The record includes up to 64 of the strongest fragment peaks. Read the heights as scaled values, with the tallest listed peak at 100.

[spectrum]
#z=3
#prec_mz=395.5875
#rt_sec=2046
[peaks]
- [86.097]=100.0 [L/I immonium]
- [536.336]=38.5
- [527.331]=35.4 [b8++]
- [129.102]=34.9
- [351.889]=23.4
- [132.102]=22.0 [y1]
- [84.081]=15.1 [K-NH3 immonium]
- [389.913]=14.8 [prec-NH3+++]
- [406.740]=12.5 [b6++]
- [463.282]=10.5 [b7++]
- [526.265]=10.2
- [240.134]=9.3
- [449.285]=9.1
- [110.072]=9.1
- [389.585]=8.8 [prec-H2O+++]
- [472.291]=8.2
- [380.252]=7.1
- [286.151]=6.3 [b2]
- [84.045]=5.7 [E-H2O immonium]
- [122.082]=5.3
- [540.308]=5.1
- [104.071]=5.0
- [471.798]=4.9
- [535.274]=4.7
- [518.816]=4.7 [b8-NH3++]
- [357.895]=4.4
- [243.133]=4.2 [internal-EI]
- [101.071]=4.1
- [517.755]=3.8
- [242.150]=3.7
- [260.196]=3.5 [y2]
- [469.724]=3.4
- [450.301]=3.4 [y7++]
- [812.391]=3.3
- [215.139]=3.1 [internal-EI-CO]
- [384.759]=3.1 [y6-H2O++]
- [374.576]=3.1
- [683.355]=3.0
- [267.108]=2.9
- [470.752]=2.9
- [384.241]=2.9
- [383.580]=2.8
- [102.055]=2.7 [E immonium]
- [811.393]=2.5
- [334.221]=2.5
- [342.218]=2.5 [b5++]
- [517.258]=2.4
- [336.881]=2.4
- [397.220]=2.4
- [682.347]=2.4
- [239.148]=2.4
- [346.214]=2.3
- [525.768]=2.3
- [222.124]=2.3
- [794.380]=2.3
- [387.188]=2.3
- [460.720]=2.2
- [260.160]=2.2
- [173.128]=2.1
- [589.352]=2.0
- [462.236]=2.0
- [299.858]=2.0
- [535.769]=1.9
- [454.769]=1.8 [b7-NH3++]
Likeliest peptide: REIRKELKL 0.60; alternatively REIRKELKI 0.35
Precursor neutral mass: 1183.741 Da

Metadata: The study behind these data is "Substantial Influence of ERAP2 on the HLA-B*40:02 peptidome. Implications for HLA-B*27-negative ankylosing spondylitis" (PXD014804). Sample origin: Homo sapiens. Recorded for this sample: strain: HMy2.C1R transfected with HLA-B*40:02; material: B lymphoblastoid cells; extract: HLA class I-bound peptides (W6/32 immunoaffinity, acid elution). Digestion enzyme: none used. Run on Q Exactive, fragmented with HCD.